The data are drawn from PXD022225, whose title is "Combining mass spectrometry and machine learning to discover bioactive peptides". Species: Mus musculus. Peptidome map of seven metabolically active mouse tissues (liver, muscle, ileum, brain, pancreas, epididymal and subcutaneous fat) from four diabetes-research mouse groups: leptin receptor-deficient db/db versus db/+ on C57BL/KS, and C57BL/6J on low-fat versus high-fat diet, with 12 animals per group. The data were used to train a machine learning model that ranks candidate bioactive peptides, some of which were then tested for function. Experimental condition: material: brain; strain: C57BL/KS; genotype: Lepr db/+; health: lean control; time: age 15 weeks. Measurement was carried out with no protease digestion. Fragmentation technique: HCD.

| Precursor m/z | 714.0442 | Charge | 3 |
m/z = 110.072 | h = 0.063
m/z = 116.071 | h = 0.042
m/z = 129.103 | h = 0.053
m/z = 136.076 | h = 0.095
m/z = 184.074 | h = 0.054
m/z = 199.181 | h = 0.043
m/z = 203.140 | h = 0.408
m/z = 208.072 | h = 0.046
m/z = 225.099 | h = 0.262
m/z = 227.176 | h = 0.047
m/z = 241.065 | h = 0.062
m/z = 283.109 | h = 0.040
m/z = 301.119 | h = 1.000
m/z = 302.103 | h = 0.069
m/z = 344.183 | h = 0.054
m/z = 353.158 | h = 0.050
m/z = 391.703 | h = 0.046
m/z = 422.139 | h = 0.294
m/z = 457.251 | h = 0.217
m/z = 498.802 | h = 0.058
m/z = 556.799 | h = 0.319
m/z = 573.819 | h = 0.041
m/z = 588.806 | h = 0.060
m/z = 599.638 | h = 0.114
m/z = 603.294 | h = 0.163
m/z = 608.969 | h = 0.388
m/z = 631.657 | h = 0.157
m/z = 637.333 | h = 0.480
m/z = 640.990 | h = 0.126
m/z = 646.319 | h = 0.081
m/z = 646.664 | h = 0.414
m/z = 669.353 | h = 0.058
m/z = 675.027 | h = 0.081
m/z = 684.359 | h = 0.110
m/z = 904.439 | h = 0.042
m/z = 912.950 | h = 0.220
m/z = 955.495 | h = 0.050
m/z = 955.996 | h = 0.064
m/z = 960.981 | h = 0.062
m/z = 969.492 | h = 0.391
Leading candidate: SHQKRAPSFHDKYGNAILA (confidence 90%)
PTMs: none | Calculated mass: 2139.0974 Da | Share of listed intensity explained: 27% | Bonds covered: 6 of 18 | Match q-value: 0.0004 | Protein: Cytochrome c oxidase subunit 7B, mitochondrial (Cox7b, P56393) | Organism: Mus musculus | Precursor neutral mass: 2139.111 Da | Residues whose order the peaks leave open: S1-H2, K4-H10, K12-A16, L18-A19
Matched peaks: 203.140 -> y2, 225.099 -> b2, 353.158 -> b3, 588.806 -> b10++, 646.319 -> b11++, 912.950 -> b16++, 969.492 -> b17++, 904.439 -> b16-NH3++, 960.981 -> b17-NH3++, 110.072 -> imm H, 136.076 -> imm Y